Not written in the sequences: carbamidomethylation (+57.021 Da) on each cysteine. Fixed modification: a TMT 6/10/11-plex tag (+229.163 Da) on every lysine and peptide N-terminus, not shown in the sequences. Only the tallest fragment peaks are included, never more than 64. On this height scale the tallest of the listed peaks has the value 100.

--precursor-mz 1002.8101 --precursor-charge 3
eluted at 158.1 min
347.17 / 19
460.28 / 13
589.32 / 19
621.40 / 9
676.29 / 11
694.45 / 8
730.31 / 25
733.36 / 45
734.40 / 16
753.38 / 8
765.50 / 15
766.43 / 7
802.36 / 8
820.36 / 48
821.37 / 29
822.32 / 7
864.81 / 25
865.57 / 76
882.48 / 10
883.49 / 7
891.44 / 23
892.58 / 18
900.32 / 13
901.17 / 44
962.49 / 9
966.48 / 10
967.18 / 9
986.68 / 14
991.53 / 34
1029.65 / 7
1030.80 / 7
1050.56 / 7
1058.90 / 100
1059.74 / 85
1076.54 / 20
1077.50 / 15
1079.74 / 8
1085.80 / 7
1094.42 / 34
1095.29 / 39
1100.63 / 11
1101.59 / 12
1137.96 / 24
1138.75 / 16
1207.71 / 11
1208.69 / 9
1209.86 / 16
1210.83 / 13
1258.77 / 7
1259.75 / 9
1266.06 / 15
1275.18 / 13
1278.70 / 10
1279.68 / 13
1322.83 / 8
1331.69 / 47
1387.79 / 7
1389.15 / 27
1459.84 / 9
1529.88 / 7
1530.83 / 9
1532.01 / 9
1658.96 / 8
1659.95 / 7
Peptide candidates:
1) GFGYVEFASAEAAQAAMNAASGSEIDGR [0.99]
Elemental formula: C126[13C]4H197N34[15N]O45S
Precursor mass error: +1.9 ppm
Share of listed intensity explained: 47%
Cleavages seen: 17 of 27
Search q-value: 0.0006
Source protein: Nucleolin S homeolog (PAPYR_8034, A0ABQ8UBH7)
Taxon: Paratrimastix pyriformis
Neutral mass: 3005.408 Da
Peak assignments:
mz,ion
347.17,y3
460.28,y4
589.32,y5
676.29,y6
694.45,b11++
733.36,y7
734.40,y7 13C
753.38,b5
765.50,b13++
802.36,y8-H2O
820.36,y8
821.37,y8 13C
864.81,b15++
882.48,b6
883.49,b6 13C
891.44,y9
900.32,b16++
962.49,y10
1029.65,b7
1058.90,b19++
1076.54,y11
1077.50,y11 13C
1094.42,b20++
1100.63,b8
1137.96,b21++
1209.86,b23++
1278.70,y13 or y26-NH3++
1387.79,b11
1529.88,b13

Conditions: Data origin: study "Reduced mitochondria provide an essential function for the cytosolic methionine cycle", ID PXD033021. Organism(s): Paratrimastix pyriformis. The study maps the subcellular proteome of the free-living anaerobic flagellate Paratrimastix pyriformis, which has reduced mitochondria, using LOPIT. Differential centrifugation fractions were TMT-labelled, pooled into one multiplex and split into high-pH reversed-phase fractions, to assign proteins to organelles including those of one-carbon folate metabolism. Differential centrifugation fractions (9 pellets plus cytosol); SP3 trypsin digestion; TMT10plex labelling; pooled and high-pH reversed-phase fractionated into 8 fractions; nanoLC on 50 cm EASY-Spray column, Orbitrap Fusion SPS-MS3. The sample: material: cells; tmt channels: differential centrifugation subcellular fractions (LOPIT). Protease: trypsin. Instrument used: Orbitrap Fusion. Fragmentation used: CID. The fragment scans are low resolution (about ±0.5 m/z).